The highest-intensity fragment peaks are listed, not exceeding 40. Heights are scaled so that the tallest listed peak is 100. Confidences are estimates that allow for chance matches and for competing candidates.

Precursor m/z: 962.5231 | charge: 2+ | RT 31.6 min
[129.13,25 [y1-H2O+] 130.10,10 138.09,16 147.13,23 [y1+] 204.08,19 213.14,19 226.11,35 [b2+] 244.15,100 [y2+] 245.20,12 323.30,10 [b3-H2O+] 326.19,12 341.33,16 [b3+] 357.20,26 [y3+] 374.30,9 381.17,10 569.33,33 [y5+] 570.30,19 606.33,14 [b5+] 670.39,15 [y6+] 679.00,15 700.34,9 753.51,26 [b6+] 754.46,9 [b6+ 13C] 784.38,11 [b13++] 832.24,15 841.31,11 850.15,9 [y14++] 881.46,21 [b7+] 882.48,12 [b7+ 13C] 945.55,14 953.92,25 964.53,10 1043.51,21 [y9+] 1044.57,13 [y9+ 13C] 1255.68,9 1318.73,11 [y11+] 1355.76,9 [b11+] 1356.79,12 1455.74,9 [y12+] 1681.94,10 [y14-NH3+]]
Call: KPDQHFKPYLTPDLPK (very strong, 98%)
Modified residues: none
Calculated monoisotopic mass: 1923.0254 Da
Error: +3.2 ppm
Explained intensity: 65%
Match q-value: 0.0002
Observed mass: 1923.032 Da

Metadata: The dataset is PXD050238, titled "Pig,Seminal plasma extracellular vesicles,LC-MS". Species: Sus scrofa domesticus. The sample: strain: Yorkshire; material: seminal plasma extracellular vesicles; extract: ultracentrifugation-isolated vesicles, urea lysis, FASP trypsin digest. The digestion used trypsin. Fragment spectra were generated by HCD and measured on Orbitrap Fusion. MS2 resolution: low (0.5 m/z tolerance).